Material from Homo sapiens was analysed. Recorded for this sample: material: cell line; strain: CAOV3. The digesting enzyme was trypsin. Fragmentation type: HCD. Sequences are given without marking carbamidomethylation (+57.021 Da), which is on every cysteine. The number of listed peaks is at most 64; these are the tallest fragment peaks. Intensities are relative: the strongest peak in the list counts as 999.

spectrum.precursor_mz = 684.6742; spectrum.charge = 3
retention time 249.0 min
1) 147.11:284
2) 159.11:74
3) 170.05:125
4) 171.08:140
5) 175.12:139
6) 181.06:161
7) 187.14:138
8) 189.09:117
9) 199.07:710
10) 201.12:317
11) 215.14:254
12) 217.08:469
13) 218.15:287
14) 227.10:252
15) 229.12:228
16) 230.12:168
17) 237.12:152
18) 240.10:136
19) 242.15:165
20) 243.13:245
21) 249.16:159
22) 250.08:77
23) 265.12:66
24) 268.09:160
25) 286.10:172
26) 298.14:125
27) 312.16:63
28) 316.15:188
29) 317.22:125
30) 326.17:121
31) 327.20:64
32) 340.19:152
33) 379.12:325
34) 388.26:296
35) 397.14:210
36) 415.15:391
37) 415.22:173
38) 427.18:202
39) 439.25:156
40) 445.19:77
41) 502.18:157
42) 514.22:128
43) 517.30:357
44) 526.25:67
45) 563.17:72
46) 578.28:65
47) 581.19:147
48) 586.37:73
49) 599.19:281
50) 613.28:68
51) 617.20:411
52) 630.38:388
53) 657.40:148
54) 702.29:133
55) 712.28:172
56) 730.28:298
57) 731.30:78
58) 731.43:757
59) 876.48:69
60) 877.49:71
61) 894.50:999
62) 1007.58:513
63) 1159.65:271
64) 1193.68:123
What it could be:
#1 (-17.03)-QSSESDIESVIYTIEAVAK | 99%
Modified residues: cyclisation to pyroglutamate on the N-terminus; Precursor error: +3.0 ppm; Explained intensity: 73%; Cleavages seen: 15 of 18; Measured neutral mass: 2051.001 Da; Residues whose order the peaks leave open: Q1-S2, I7-E8, S9-V10
Peak identities:
147.11	y1
159.11	y3++
171.08	a2
181.06	b2-H2O
187.14	TI-CO internal
189.09	SE-CO internal
199.07	b2
201.12	y2-NH3
215.14	TI internal
217.08	SE internal
218.15	y2
229.12	DI internal
237.12	YT-CO internal
242.15	AVA internal
243.13	IE internal
265.12	YT internal
268.09	b3-H2O
286.10	b3
298.14	SDI-H2O internal
316.15	SDI internal
317.22	y3
388.26	y4
397.14	b4-H2O
415.15	b4
415.22	TIEA internal
445.19	ESDI internal
502.18	b5
517.30	y5
599.19	b6-H2O
617.20	b6
630.38	y6
712.28	b7-H2O
731.43	y7
876.48	y8-H2O
877.49	y8-H2O iso1
894.50	y8
1007.58	y9
1193.68	y11